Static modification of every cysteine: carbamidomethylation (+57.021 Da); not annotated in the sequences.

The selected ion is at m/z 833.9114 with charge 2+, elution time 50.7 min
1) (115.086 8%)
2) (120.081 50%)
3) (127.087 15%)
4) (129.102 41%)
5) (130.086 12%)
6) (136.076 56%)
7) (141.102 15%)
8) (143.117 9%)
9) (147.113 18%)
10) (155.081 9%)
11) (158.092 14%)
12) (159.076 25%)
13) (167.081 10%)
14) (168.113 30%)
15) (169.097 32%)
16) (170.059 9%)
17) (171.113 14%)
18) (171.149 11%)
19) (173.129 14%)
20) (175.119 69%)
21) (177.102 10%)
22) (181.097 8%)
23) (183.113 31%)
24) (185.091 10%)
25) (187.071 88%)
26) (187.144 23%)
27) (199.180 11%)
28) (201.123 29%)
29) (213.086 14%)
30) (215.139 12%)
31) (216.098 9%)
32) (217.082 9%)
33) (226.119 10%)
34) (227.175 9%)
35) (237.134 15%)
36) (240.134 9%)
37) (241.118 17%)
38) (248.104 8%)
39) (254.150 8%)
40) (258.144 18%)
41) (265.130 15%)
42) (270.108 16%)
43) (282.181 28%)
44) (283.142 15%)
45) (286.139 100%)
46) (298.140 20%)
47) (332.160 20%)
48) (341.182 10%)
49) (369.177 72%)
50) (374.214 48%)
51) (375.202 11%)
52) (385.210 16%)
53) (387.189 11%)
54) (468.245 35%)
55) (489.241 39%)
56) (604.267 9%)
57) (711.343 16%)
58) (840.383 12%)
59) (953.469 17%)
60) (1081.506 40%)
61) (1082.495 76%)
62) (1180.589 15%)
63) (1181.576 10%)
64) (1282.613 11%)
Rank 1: DAVVTVPAYFNDAQR as its M+1 isotope
Assignment confidence: 0.75
Fragment matches:
* 120.081 = Imm-F
* 136.076 = Imm-Y
* 141.102 = int(PA-CO)
* 143.117 = int(AV-CO)
* 158.092 = y1-NH3
* 159.076 = a2
* 169.097 = int(PA)
* 171.113 = int(AV)
* 173.129 = int(VT-CO)
* 175.119 = y1
* 183.113 = int(VT-H2O)
* 187.071 = b2
* 201.123 = int(VT)
* 258.144 = a3
* 286.139 = b3
* 332.160 = int(PAY)
* 374.214 = y3
* 385.210 = b4
* 468.245 = b5-H2O
* 489.241 = y4
* 1081.506 = y9

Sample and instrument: The sample was digested using trypsin. The technique used to fragment the peptides was HCD.